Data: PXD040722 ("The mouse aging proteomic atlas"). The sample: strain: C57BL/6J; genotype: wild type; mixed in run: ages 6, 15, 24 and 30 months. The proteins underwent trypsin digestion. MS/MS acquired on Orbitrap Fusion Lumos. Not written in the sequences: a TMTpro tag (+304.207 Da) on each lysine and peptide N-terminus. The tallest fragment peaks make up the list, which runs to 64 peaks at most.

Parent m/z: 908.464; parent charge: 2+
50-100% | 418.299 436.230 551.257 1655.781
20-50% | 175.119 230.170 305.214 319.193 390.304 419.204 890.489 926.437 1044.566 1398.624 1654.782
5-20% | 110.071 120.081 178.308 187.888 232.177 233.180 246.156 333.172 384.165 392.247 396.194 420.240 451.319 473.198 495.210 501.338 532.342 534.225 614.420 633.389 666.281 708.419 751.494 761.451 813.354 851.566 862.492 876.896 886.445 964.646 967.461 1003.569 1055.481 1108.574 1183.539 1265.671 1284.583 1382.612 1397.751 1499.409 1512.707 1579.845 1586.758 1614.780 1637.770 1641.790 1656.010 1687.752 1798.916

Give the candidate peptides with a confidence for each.
LNTQEIFDDW[Trp->Kynurenin]AR
Match probability: 0.90

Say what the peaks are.
175.119 y1+ | 246.156 y2+ | 436.230 y3+ | 551.257 y4+ | 666.281 y5+ | 813.354 y6+ | 926.437 y7+ | 1055.481 y8+ | 1183.539 y9+ | 1284.583 y10+ | 1398.624 y11+ | 418.299 b1+ | 532.342 b2+ | 633.389 b3+ | 761.451 b4+ | 890.489 b5+ | 1003.569 b6+ | 1265.671 b8+ | 419.204 y3-NH3+ | 534.225 y4-NH3+ | 390.304 a1+ | 862.492 a5+ | 473.198 NTQE internal | 120.081 imm(F) | 305.214 intact tag

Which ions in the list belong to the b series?
b1, b2, b3, b4, b5, b6 and b8.

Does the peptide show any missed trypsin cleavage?
Count: 0.

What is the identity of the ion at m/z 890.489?
m/z 890.489 = b5+; the first 5 residues (LNTQE), charge 1+.